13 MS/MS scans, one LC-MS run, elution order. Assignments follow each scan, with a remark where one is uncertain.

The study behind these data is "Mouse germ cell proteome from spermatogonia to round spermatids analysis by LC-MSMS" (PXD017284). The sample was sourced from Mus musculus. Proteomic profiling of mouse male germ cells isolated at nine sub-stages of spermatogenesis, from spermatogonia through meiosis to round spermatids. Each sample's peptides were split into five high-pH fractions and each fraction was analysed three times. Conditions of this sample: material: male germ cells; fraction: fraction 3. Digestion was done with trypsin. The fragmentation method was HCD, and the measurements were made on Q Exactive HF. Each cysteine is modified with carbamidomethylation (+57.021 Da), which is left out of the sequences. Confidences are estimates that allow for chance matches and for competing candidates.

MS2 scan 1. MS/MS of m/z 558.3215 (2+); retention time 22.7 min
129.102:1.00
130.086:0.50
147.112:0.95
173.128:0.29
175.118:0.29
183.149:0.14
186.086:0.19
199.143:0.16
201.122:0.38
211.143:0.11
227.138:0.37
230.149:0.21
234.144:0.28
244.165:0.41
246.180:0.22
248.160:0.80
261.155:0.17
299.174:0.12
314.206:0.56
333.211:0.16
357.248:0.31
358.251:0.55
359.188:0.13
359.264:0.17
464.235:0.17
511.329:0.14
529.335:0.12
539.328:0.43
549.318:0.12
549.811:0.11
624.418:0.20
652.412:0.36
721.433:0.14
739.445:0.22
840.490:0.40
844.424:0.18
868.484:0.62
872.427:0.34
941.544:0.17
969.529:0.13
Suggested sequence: RATPILSETK (0.99)
Ions assigned:
129.102:1.00 "y1-H2O"
130.086:0.50 "y1-NH3"
147.112:0.95 "y1"
173.128:0.29 "internal-LS-CO"
175.118:0.29 "?"
183.149:0.14 "internal-PI-CO"
186.086:0.19 "?"
199.143:0.16 "?"
201.122:0.38 "internal-LS"
211.143:0.11 "internal-PI"
227.138:0.37 "?"
230.149:0.21 "y2-H2O"
234.144:0.28 "?"
244.165:0.41 "?"
246.180:0.22 "?"
248.160:0.80 "y2"
261.155:0.17 "?"
299.174:0.12 "?"
314.206:0.56 "internal-ILS"
333.211:0.16 "?"
357.248:0.31 "?"
358.251:0.55 "?"
359.188:0.13 "y3-H2O"
359.264:0.17 "?"
464.235:0.17 "y4"
511.329:0.14 "a5"
529.335:0.12 "?"
539.328:0.43 "b5"
549.318:0.12 "parent-H2O 2+"
549.811:0.11 "parent-NH3 2+"
624.418:0.20 "a6"
652.412:0.36 "b6"
721.433:0.14 "b7-H2O"
739.445:0.22 "b7"
840.490:0.40 "a8"
844.424:0.18 "?"
868.484:0.62 "b8"
872.427:0.34 "?"
941.544:0.17 "a9"
969.529:0.13 "b9"

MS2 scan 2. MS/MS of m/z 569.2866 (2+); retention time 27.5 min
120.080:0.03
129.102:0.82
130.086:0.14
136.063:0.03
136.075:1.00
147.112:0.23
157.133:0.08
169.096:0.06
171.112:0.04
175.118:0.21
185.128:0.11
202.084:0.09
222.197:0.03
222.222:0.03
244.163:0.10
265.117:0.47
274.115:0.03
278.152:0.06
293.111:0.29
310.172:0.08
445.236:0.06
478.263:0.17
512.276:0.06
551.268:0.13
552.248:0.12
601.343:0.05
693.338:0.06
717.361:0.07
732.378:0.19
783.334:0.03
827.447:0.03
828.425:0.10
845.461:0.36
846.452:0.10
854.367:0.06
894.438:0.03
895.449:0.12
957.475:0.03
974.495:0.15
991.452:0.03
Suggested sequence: YELMRPSNK (0.99)
Ions assigned:
120.080:0.03 "?"
129.102:0.82 "y1-H2O"
130.086:0.14 "y1-NH3"
136.063:0.03 "?"
136.075:1.00 "imm Y"
147.112:0.23 "y1"
157.133:0.08 "?"
169.096:0.06 "?"
171.112:0.04 "?"
175.118:0.21 "?"
185.128:0.11 "?"
202.084:0.09 "?"
222.197:0.03 "?"
222.222:0.03 "?"
244.163:0.10 "?"
265.117:0.47 "a2"
274.115:0.03 "?"
278.152:0.06 "?"
293.111:0.29 "b2"
310.172:0.08 "?"
445.236:0.06 "y4"
478.263:0.17 "?"
512.276:0.06 "?"
551.268:0.13 "?"
552.248:0.12 "?"
601.343:0.05 "y5"
693.338:0.06 "b5"
717.361:0.07 "?"
732.378:0.19 "y6"
783.334:0.03 "?"
827.447:0.03 "y7-H2O"
828.425:0.10 "y7-NH3"
845.461:0.36 "y7"
846.452:0.10 "?"
854.367:0.06 "?"
894.438:0.03 "?"
895.449:0.12 "?"
957.475:0.03 "y8-NH3"
974.495:0.15 "y8"
991.452:0.03 "b8"

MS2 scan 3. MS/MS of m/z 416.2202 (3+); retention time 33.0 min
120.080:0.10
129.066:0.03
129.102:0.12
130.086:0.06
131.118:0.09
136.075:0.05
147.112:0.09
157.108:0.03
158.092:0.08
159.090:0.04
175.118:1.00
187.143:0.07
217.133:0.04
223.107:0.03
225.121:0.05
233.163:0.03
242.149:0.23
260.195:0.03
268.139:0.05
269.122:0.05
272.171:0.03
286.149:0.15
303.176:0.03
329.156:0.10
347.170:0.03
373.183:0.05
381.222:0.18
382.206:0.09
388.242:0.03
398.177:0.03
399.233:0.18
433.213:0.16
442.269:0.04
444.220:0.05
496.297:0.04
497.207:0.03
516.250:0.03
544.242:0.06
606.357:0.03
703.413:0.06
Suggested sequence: no confident match

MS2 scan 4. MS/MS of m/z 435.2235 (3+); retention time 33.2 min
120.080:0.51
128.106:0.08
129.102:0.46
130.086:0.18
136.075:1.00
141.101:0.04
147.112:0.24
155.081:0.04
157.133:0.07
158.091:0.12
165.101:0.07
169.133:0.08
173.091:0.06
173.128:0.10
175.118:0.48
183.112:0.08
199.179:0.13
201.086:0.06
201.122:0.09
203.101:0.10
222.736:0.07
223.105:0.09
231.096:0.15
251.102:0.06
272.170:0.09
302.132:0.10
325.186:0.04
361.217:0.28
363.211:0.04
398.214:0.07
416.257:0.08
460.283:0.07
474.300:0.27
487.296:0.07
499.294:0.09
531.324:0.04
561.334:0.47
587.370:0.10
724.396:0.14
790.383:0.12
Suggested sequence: VTEALSASFNHK (0.90)
Ions assigned:
120.080:0.51 "imm F"
128.106:0.08 "?"
129.102:0.46 "y1-H2O"
130.086:0.18 "y1-NH3"
136.075:1.00 "?"
141.101:0.04 "?"
147.112:0.24 "y1"
155.081:0.04 "?"
157.133:0.07 "?"
158.091:0.12 "?"
165.101:0.07 "?"
169.133:0.08 "?"
173.091:0.06 "?"
173.128:0.10 "a2"
175.118:0.48 "?"
183.112:0.08 "b2-H2O"
199.179:0.13 "?"
201.086:0.06 "?"
201.122:0.09 "b2"
203.101:0.10 "?"
222.736:0.07 "?"
223.105:0.09 "?"
231.096:0.15 "?"
251.102:0.06 "?"
272.170:0.09 "?"
302.132:0.10 "?"
325.186:0.04 "?"
361.217:0.28 "?"
363.211:0.04 "?"
398.214:0.07 "y3"
416.257:0.08 "?"
460.283:0.07 "?"
474.300:0.27 "?"
487.296:0.07 "?"
499.294:0.09 "?"
531.324:0.04 "?"
561.334:0.47 "?"
587.370:0.10 "?"
724.396:0.14 "?"
790.383:0.12 "y7"

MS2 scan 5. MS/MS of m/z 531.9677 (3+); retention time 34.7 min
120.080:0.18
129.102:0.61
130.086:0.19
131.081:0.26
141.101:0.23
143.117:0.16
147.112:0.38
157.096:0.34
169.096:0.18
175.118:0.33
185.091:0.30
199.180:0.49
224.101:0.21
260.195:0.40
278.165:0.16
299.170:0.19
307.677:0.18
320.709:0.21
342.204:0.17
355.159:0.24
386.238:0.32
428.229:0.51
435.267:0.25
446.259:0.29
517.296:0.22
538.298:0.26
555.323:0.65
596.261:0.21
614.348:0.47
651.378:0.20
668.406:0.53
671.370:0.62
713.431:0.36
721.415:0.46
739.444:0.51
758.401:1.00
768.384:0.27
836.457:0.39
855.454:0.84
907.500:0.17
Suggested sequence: KLQQGIAPSGPAGELK (0.99)
Ions assigned:
120.080:0.18 "?"
129.102:0.61 "y1-H2O"
130.086:0.19 "y1-NH3"
131.081:0.26 "?"
141.101:0.23 "internal-AP-CO"
143.117:0.16 "?"
147.112:0.38 "y1"
157.096:0.34 "internal-PS-CO"
169.096:0.18 "internal-AP"
175.118:0.33 "?"
185.091:0.30 "internal-PS"
199.180:0.49 "?"
224.101:0.21 "?"
260.195:0.40 "y2"
278.165:0.16 "b5 2+"
299.170:0.19 "internal-QGI"
307.677:0.18 "y6 2+"
320.709:0.21 "?"
342.204:0.17 "?"
355.159:0.24 "internal-PAGE"
386.238:0.32 "?"
428.229:0.51 "y9 2+"
435.267:0.25 "?"
446.259:0.29 "y4"
517.296:0.22 "y5"
538.298:0.26 "b5-NH3"
555.323:0.65 "b5"
596.261:0.21 "?"
614.348:0.47 "y6"
651.378:0.20 "b6-NH3"
668.406:0.53 "b6"
671.370:0.62 "y7"
713.431:0.36 "?"
721.415:0.46 "?"
739.444:0.51 "b7"
758.401:1.00 "y8"
768.384:0.27 "?"
836.457:0.39 "?"
855.454:0.84 "y9"
907.500:0.17 "?"

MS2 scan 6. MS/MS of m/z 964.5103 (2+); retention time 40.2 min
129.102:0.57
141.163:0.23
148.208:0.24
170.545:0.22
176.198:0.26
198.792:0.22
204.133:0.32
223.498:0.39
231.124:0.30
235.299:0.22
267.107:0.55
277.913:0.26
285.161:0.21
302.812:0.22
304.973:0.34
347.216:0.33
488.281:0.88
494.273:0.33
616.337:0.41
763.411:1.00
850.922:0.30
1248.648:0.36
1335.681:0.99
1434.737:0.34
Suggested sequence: VKHEVSGETVVFQGGGLGK (0.90)
Ions assigned:
129.102:0.57 "y1-H2O"
141.163:0.23 "?"
148.208:0.24 "?"
170.545:0.22 "?"
176.198:0.26 "?"
198.792:0.22 "?"
204.133:0.32 "y2"
223.498:0.39 "?"
231.124:0.30 "?"
235.299:0.22 "?"
267.107:0.55 "internal-HE"
277.913:0.26 "?"
285.161:0.21 "?"
302.812:0.22 "?"
304.973:0.34 "?"
347.216:0.33 "b3-H2O"
488.281:0.88 "y6"
494.273:0.33 "b4"
616.337:0.41 "y7"
763.411:1.00 "y8"
850.922:0.30 "y17 2+"
1248.648:0.36 "y13"
1335.681:0.99 "y14"
1434.737:0.34 "y15"

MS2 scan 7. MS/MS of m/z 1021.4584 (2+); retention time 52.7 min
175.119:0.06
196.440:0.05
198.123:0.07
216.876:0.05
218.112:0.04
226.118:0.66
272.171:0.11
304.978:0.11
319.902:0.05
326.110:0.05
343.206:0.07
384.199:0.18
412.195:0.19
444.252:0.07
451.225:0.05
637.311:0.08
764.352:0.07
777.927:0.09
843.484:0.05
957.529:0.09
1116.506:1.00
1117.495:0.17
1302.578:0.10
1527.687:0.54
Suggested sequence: GTMPQPGAWPGASCAETPAR (0.90)
Ions assigned:
175.119:0.06 "y1"
196.440:0.05 "?"
198.123:0.07 "internal-PQ-CO"
216.876:0.05 "?"
218.112:0.04 "?"
226.118:0.66 "internal-PQ"
272.171:0.11 "?"
304.978:0.11 "?"
319.902:0.05 "?"
326.110:0.05 "?"
343.206:0.07 "y3"
384.199:0.18 "?"
412.195:0.19 "internal-PGAW"
444.252:0.07 "y4"
451.225:0.05 "internal-PQPGA"
637.311:0.08 "?"
764.352:0.07 "y15 2+"
777.927:0.09 "?"
843.484:0.05 "?"
957.529:0.09 "?"
1116.506:1.00 "y11"
1117.495:0.17 "?"
1302.578:0.10 "y12"
1527.687:0.54 "y15"

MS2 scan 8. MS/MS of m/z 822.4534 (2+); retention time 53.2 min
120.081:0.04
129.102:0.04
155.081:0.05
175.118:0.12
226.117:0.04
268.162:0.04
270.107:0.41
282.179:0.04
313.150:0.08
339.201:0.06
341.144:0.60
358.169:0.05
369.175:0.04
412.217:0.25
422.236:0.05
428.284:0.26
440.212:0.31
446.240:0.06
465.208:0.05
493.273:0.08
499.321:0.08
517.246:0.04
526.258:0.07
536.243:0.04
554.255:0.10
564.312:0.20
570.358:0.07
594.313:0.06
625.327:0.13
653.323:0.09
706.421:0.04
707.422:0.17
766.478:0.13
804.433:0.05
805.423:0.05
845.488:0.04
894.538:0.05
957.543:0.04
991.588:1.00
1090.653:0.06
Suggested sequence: GGVPGDAVPGAPVAAPLAK (0.90)
Ions assigned:
120.081:0.04 "?"
129.102:0.04 "y1-H2O"
155.081:0.05 "?"
175.118:0.12 "?"
226.117:0.04 "internal-PGA"
268.162:0.04 "internal-AVP"
270.107:0.41 "internal-PGD"
282.179:0.04 "internal-APL"
313.150:0.08 "?"
339.201:0.06 "internal-APVA"
341.144:0.60 "internal-PGDA"
358.169:0.05 "?"
369.175:0.04 "internal-VPGD"
412.217:0.25 "?"
422.236:0.05 "internal-PGAPV"
428.284:0.26 "y4"
440.212:0.31 "internal-PGDAV"
446.240:0.06 "?"
465.208:0.05 "b6-H2O"
493.273:0.08 "internal-PGAPVA"
499.321:0.08 "y5"
517.246:0.04 "?"
526.258:0.07 "a7"
536.243:0.04 "b7-H2O"
554.255:0.10 "b7"
564.312:0.20 "?"
570.358:0.07 "y6"
594.313:0.06 "?"
625.327:0.13 "a8"
653.323:0.09 "b8"
706.421:0.04 "?"
707.422:0.17 "?"
766.478:0.13 "y8"
804.433:0.05 "?"
805.423:0.05 "?"
845.488:0.04 "?"
894.538:0.05 "y10"
957.543:0.04 "?"
991.588:1.00 "y11"
1090.653:0.06 "y12"

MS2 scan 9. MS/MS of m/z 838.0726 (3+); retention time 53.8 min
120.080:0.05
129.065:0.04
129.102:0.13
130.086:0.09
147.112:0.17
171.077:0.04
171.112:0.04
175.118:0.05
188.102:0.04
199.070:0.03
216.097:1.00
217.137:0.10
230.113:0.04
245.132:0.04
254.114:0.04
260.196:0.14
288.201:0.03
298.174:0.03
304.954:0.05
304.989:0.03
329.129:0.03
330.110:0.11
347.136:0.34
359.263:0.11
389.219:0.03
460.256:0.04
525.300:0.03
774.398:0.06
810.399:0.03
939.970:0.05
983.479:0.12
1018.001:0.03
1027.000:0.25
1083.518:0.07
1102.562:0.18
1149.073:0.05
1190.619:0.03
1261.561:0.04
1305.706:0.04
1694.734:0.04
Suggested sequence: TNMLSSSTASADRPSSTGSSLDVLK (0.90)
Ions assigned:
120.080:0.05 "?"
129.065:0.04 "?"
129.102:0.13 "y1-H2O"
130.086:0.09 "y1-NH3"
147.112:0.17 "y1"
171.077:0.04 "?"
171.112:0.04 "?"
175.118:0.05 "?"
188.102:0.04 "a2"
199.070:0.03 "b2-NH3"
216.097:1.00 "b2"
217.137:0.10 "internal-ML-CO"
230.113:0.04 "internal-ASA"
245.132:0.04 "internal-ML"
254.114:0.04 "?"
260.196:0.14 "y2"
288.201:0.03 "?"
298.174:0.03 "?"
304.954:0.05 "?"
304.989:0.03 "?"
329.129:0.03 "b3-H2O"
330.110:0.11 "b3-NH3"
347.136:0.34 "b3"
359.263:0.11 "y3"
389.219:0.03 "?"
460.256:0.04 "y9 2+"
525.300:0.03 "?"
774.398:0.06 "?"
810.399:0.03 "?"
939.970:0.05 "y19 2+"
983.479:0.12 "y20 2+"
1018.001:0.03 "y21-H2O 2+"
1027.000:0.25 "y21 2+"
1083.518:0.07 "?"
1102.562:0.18 "?"
1149.073:0.05 "?"
1190.619:0.03 "y12"
1261.561:0.04 "?"
1305.706:0.04 "?"
1694.734:0.04 "?"

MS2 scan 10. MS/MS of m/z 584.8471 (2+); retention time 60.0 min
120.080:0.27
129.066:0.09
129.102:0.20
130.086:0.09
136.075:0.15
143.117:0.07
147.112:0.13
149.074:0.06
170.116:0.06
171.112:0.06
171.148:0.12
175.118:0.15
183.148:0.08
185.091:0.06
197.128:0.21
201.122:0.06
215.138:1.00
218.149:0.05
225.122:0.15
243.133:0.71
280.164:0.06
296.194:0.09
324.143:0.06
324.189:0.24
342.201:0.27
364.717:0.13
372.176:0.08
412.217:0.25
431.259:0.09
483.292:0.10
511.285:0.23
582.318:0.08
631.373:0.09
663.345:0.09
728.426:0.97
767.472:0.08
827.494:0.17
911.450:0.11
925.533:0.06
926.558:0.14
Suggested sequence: EIVVPSLNVAK (0.99)
Ions assigned:
120.080:0.27 "?"
129.066:0.09 "?"
129.102:0.20 "y1-H2O"
130.086:0.09 "y1-NH3"
136.075:0.15 "?"
143.117:0.07 "internal-VA-CO"
147.112:0.13 "y1"
149.074:0.06 "?"
170.116:0.06 "?"
171.112:0.06 "internal-VA"
171.148:0.12 "?"
175.118:0.15 "?"
183.148:0.08 "?"
185.091:0.06 "internal-PS"
197.128:0.21 "internal-VP"
201.122:0.06 "y2-NH3"
215.138:1.00 "a2"
218.149:0.05 "y2"
225.122:0.15 "b2-H2O"
243.133:0.71 "b2"
280.164:0.06 "?"
296.194:0.09 "internal-VVP"
324.143:0.06 "?"
324.189:0.24 "b3-H2O"
342.201:0.27 "b3"
364.717:0.13 "y7 2+"
372.176:0.08 "?"
412.217:0.25 "internal-PSLN"
431.259:0.09 "y4"
483.292:0.10 "?"
511.285:0.23 "internal-PSLNV"
582.318:0.08 "internal-PSLNVA"
631.373:0.09 "y6"
663.345:0.09 "?"
728.426:0.97 "y7"
767.472:0.08 "?"
827.494:0.17 "y8"
911.450:0.11 "?"
925.533:0.06 "?"
926.558:0.14 "y9"

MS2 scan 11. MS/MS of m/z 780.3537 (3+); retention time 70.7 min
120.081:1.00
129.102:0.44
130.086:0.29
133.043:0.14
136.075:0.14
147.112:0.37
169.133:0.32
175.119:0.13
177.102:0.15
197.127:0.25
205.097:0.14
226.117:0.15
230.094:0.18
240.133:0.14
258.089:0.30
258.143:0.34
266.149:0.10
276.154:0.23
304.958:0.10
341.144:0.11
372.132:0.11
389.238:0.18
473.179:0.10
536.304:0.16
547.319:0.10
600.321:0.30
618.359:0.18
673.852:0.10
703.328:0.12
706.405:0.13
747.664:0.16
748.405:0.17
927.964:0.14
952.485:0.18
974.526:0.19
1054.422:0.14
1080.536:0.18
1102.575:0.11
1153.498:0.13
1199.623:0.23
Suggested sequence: VPCNTMFGSQHQMDVAFLEK (0.90)
Ions assigned:
120.081:1.00 "imm F"
129.102:0.44 "y1-H2O"
130.086:0.29 "y1-NH3"
133.043:0.14 "imm C(cam)"
136.075:0.14 "?"
147.112:0.37 "y1"
169.133:0.32 "a2"
175.119:0.13 "?"
177.102:0.15 "internal-FG-CO"
197.127:0.25 "b2"
205.097:0.14 "internal-FG"
226.117:0.15 "?"
230.094:0.18 "internal-PC-CO"
240.133:0.14 "?"
258.089:0.30 "internal-PC"
258.143:0.34 "y2-H2O"
266.149:0.10 "?"
276.154:0.23 "y2"
304.958:0.10 "?"
341.144:0.11 "?"
372.132:0.11 "internal-PCN"
389.238:0.18 "y3"
473.179:0.10 "internal-PCNT"
536.304:0.16 "y4"
547.319:0.10 "?"
600.321:0.30 "?"
618.359:0.18 "?"
673.852:0.10 "?"
703.328:0.12 "?"
706.405:0.13 "y6"
747.664:0.16 "?"
748.405:0.17 "?"
927.964:0.14 "?"
952.485:0.18 "y8"
974.526:0.19 "?"
1054.422:0.14 "?"
1080.536:0.18 "y9"
1102.575:0.11 "?"
1153.498:0.13 "?"
1199.623:0.23 "?"

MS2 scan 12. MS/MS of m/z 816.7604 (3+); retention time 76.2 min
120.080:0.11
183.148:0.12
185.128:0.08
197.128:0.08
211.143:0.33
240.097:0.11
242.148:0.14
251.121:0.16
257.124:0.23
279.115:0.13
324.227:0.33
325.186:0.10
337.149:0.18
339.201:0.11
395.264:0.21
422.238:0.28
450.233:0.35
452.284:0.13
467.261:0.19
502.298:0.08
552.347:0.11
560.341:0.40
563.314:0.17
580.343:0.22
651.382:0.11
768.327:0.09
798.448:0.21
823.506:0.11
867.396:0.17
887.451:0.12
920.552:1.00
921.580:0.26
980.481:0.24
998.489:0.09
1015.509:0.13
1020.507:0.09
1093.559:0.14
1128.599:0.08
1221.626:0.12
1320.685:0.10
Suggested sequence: AEMLDHAVLLQVIQEQQVQQK (0.90)
Ions assigned:
120.080:0.11 "?"
183.148:0.12 "?"
185.128:0.08 "?"
197.128:0.08 "?"
211.143:0.33 "?"
240.097:0.11 "?"
242.148:0.14 "?"
251.121:0.16 "?"
257.124:0.23 "?"
279.115:0.13 "?"
324.227:0.33 "?"
325.186:0.10 "?"
337.149:0.18 "?"
339.201:0.11 "?"
395.264:0.21 "?"
422.238:0.28 "?"
450.233:0.35 "?"
452.284:0.13 "?"
467.261:0.19 "?"
502.298:0.08 "y4"
552.347:0.11 "?"
560.341:0.40 "?"
563.314:0.17 "?"
580.343:0.22 "?"
651.382:0.11 "?"
768.327:0.09 "b7"
798.448:0.21 "?"
823.506:0.11 "?"
867.396:0.17 "b8"
887.451:0.12 "y7"
920.552:1.00 "?"
921.580:0.26 "?"
980.481:0.24 "b9"
998.489:0.09 "y8-NH3"
1015.509:0.13 "y8"
1020.507:0.09 "?"
1093.559:0.14 "b10"
1128.599:0.08 "y9"
1221.626:0.12 "b11"
1320.685:0.10 "b12"

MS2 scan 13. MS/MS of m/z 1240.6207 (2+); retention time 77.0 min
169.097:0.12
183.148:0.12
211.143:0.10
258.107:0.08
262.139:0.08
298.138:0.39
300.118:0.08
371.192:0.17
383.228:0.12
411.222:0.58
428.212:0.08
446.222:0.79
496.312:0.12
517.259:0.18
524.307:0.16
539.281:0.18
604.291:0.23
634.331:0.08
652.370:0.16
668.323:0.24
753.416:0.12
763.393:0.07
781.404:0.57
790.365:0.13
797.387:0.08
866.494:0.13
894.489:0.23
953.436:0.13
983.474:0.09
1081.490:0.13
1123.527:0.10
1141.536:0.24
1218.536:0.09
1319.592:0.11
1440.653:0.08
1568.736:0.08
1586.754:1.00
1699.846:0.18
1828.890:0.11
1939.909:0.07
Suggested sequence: LPAELQELPGLTHQYWSAPSDK (0.99)
Ions assigned:
169.097:0.12 "internal-PA"
183.148:0.12 "a2"
211.143:0.10 "b2"
258.107:0.08 "internal-QE"
262.139:0.08 "y2"
298.138:0.39 "internal-PAE"
300.118:0.08 "internal-PSD"
371.192:0.17 "internal-ELQ"
383.228:0.12 "a4"
411.222:0.58 "b4"
428.212:0.08 "y4-H2O"
446.222:0.79 "y4"
496.312:0.12 "a5"
517.259:0.18 "y5"
524.307:0.16 "b5"
539.281:0.18 "internal-PAELQ"
604.291:0.23 "y6"
634.331:0.08 "internal-PGLTHQ"
652.370:0.16 "b6"
668.323:0.24 "internal-PAELQE"
753.416:0.12 "a7"
763.393:0.07 "b7-H2O"
781.404:0.57 "b7"
790.365:0.13 "y7"
797.387:0.08 "?"
866.494:0.13 "a8"
894.489:0.23 "b8"
953.436:0.13 "y8"
983.474:0.09 "?"
1081.490:0.13 "y9"
1123.527:0.10 "?"
1141.536:0.24 "?"
1218.536:0.09 "y10"
1319.592:0.11 "y11"
1440.653:0.08 "?"
1568.736:0.08 "y14-H2O"
1586.754:1.00 "y14"
1699.846:0.18 "y15"
1828.890:0.11 "y16"
1939.909:0.07 "y17-NH3"